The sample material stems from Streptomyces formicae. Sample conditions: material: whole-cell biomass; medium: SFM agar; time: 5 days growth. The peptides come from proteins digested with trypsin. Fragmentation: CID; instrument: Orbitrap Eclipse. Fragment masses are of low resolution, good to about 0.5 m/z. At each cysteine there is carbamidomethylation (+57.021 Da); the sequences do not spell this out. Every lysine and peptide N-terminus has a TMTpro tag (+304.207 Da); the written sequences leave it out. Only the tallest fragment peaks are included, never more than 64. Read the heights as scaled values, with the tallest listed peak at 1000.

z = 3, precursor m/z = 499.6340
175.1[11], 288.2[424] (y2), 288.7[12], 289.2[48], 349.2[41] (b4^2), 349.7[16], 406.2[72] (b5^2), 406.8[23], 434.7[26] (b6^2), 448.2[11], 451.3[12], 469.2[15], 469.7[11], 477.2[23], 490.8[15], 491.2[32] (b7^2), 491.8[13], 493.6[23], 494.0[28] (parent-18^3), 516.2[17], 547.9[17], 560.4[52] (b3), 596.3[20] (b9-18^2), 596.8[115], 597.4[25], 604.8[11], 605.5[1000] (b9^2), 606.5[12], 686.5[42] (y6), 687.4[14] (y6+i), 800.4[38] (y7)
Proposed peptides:
- ALAHNGLLDIR 99%
Modified residues: only the fixed ones | Share of listed intensity explained: 81% | Cleavages seen: 6 of 10